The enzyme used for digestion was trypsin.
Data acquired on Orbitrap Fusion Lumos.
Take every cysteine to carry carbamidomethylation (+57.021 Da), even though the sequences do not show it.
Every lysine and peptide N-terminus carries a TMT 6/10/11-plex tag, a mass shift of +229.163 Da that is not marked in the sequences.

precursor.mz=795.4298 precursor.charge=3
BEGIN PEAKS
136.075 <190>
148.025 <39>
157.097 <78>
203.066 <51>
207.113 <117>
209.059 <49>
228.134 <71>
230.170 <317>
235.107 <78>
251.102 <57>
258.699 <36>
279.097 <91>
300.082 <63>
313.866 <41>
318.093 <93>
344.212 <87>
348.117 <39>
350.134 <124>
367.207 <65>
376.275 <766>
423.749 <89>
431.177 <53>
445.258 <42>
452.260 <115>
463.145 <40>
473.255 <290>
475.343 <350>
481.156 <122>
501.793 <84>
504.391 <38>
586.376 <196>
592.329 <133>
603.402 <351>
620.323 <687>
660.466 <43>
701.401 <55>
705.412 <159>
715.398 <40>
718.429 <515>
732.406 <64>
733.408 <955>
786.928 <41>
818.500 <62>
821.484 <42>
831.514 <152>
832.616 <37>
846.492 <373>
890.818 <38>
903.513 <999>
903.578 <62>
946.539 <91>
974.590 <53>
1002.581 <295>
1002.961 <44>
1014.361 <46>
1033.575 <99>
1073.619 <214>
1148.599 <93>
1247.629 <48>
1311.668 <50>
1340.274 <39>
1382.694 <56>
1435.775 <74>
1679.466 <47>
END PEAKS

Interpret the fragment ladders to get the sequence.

From precursor m/z 795.4298 and charge 3+, the neutral mass comes to 2383.268 Da.

The y-ion series, read from the C-terminus, with a start of 19.018 (water plus a proton):
y1 376.275: +357.257 = K(+229.16)
y2 475.343: +99.068 = V
y3 603.402: +128.059 = Q
y4 718.429: +115.027 = D
y5 831.514: +113.085 = L/I
y6 946.539: +115.025 = D
y7 1033.575: +87.036 = S
y8 1148.599: +115.024 = D
y9 1311.668: +163.069 = Y
y10 1382.694: +71.026 = A
Going from the last y ion to the whole peptide (MH+): 1001.58 = residues left unassigned

Here is the b series, read from the N-terminus and starting from a proton (1.007):
b1 344.212: +343.205 = N with the terminal +229.16
b2 473.255: +129.043 = E
b3 620.323: +147.068 = F
b4 733.408: +113.085 = L/I
b5 846.492: +113.084 = L/I
b6 903.513: +57.021 = G
b7 1002.581: +99.068 = V
b8 1073.619: +71.038 = A

It matches NEFIIGVAYDSDIDQVK, which is 2383.268 Da by calculation. The mass differences alone cannot distinguish L from I.

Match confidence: near certain, 99%
Peak identities:
Y immonium	136.075
internal GV	157.097
internal DS	203.066
internal AY-CO	207.113
internal QV	228.134
intact tag	230.170
internal AY	235.107
internal YD-CO	251.102
internal YD	279.097
internal DSD-H2O	300.082
internal DSD	318.093
b1	344.212
internal AYD	350.134
y1	376.275
internal DSDI	431.177
a2	445.258
b2	473.255
y2	475.343
internal YDSD	481.156
y3-NH3	586.376
a3	592.329
y3	603.402
b3	620.323
y4-NH3	701.401
a4	705.412
b4-H2O	715.398
y4	718.429
b4	733.408
a5	818.500
y5	831.514
b5	846.492
b6	903.513
y6	946.539
a7	974.590
b7	1002.581
y7	1033.575
b8	1073.619
y8	1148.599
y9	1311.668
y10	1382.694